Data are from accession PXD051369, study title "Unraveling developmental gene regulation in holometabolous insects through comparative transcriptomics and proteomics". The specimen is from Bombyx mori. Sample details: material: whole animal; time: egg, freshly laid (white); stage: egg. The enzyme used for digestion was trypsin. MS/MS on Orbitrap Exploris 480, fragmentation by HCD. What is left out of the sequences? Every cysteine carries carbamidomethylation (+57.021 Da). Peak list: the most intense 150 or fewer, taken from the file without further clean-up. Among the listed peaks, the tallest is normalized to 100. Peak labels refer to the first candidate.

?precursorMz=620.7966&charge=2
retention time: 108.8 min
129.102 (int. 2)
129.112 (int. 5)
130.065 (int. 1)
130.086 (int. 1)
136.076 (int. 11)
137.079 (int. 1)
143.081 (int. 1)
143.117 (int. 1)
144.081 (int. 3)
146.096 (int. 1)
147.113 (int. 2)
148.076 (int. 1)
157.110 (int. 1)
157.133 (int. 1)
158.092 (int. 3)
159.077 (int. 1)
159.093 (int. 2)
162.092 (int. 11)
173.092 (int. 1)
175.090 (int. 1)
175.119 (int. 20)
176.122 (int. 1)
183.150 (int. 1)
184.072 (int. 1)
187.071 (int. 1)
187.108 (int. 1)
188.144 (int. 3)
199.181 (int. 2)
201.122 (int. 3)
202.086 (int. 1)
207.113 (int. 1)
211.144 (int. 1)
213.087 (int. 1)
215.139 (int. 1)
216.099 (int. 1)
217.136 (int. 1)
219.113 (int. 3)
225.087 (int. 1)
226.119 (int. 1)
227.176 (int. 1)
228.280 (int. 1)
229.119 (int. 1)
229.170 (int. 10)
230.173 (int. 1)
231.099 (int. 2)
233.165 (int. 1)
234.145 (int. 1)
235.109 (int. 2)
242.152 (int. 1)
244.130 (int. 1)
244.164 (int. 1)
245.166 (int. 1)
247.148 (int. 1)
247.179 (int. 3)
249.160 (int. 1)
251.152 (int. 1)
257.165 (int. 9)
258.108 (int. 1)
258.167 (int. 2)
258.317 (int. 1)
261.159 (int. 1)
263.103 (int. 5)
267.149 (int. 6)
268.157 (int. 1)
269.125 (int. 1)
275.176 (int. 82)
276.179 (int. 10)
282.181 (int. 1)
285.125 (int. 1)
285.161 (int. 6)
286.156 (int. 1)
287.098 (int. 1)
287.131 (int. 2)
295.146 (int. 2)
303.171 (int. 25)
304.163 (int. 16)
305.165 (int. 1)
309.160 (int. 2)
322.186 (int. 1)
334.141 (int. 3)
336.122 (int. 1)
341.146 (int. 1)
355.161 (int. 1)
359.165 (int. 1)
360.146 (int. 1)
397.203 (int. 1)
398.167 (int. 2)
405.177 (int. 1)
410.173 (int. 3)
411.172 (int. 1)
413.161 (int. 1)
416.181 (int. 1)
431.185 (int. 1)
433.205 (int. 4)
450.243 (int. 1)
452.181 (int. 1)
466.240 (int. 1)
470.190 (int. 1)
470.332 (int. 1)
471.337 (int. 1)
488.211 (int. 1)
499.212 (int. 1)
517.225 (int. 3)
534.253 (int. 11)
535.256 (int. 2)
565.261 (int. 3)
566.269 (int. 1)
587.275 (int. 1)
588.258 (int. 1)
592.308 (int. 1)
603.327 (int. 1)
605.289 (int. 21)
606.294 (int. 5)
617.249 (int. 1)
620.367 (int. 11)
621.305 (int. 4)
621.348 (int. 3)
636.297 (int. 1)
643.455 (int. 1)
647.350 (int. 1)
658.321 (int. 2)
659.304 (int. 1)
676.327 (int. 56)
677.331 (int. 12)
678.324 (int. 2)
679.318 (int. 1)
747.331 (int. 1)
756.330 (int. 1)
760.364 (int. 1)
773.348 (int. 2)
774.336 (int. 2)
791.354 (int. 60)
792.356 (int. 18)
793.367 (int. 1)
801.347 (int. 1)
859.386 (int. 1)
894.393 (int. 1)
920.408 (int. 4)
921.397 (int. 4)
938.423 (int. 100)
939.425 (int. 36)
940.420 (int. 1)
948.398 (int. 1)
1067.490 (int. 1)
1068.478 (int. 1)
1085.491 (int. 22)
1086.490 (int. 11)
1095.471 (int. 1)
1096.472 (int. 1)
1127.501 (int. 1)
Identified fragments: 175.119 -> y1; 304.163 -> y2; 433.205 -> y3; 534.253 -> y4; 605.289 -> y5; 676.327 -> y6; 791.354 -> y7; 938.423 -> y8; 1085.491 -> y9; 303.171 -> b2; 450.243 -> b3; 565.261 -> b4; 636.297 -> b5; 157.110 -> y1-H2O; 158.092 -> y1-NH3; 416.181 -> y3-NH3; 517.225 -> y4-NH3; 587.275 -> y5-H2O; 588.258 -> y5-NH3; 658.321 -> y6-H2O; 659.304 -> y6-NH3; 773.348 -> y7-H2O; 920.408 -> y8-H2O; 921.397 -> y8-NH3; 1067.490 -> y9-H2O; 285.161 -> b2-H2O; 275.176 -> a2; 143.081 -> internal AA; 159.077 -> internal DA-CO; 173.092 -> internal AT; 187.071 -> internal DA; 213.087 -> internal TE-H2O; 226.119 -> internal AAT-H2O; 231.099 -> internal TE; 235.109 -> internal FD-CO; 244.130 -> internal AAT; 258.108 -> internal DAA; 263.103 -> internal FD; 267.149 -> internal FF-CO; 295.146 -> internal FF; 334.141 -> internal FDA; 405.177 -> internal FDAA; 410.173 -> internal FFD; 129.112 -> imm R; 176.122 -> y1 iso1; 276.179 -> a2 iso1; 305.165 -> y2 iso1; 411.172 -> internal FFD iso1; 535.256 -> y4 iso1; 566.269 -> b4 iso1; 606.294 -> y5 iso1; 677.331 -> y6 iso1; 792.356 -> y7 iso1; 939.425 -> y8 iso1; 940.420 -> y8 iso2; 1086.490 -> y9 iso1
Likeliest peptide: [Acetyl]-LFFDAATEER
Assignment confidence: highly likely
Molecular formula: C56H81N13O19; Cleavages seen: 9 of 9; Precursor neutral mass: 1239.579 Da; Order not fixed by the main ion series: none